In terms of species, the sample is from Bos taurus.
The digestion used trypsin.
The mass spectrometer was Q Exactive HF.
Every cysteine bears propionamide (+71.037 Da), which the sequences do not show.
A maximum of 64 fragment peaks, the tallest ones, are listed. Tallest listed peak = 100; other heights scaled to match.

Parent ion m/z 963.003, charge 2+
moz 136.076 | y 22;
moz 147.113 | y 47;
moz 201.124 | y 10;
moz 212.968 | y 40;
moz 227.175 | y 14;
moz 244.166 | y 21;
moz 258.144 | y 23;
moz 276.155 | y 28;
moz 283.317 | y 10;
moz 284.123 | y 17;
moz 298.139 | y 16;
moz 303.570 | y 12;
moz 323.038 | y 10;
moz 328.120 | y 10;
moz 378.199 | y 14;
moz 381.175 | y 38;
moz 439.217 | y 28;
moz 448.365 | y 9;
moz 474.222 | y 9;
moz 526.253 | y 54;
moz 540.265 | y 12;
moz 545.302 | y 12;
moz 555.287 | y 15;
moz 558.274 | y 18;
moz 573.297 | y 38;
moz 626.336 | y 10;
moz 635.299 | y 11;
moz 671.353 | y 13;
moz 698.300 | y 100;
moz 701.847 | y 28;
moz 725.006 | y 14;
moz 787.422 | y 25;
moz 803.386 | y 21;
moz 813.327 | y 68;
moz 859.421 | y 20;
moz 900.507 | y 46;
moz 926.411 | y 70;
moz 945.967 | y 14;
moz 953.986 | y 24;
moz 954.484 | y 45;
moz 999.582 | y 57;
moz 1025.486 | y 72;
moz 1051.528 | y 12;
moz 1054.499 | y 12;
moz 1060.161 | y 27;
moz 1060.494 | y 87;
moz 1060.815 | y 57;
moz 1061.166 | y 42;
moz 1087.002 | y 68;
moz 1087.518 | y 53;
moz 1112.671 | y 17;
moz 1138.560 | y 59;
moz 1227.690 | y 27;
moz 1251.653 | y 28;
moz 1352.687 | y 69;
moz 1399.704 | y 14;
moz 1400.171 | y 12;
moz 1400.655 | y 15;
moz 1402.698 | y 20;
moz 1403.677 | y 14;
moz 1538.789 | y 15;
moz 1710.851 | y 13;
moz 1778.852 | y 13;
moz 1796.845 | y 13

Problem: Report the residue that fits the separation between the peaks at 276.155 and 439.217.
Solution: The two peaks differ by 163.062; this matches tyrosine (Y), residue mass 163.063.

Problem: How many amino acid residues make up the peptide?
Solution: 18 amino acid residues.

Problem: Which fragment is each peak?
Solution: 147.11 (y1); 276.16 (y2); 439.22 (y3); 526.25 (y4); 698.30 (y6); 813.33 (y7); 926.41 (y8); 1025.49 (y9); 1138.56 (y10); 1251.65 (y11); 626.34 (y11^2); 1352.69 (y12); 1538.79 (y14); 474.22 (b5); 573.30 (b6); 787.42 (b8); 900.51 (b9); 999.58 (b10); 1112.67 (b11); 1227.69 (b12); 1778.85 (b17); 258.14 (y2-H2O); 555.29 (b6-H2O); 545.30 (a6); 953.99 (p-H2O^2); 954.48 (p-NH3^2); 201.12 (internal-VT); 227.18 (internal-LL); 136.08 (Y immonium)

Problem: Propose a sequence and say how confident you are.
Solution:
1. KSGNSVTLLVLDGDSYEK [90%]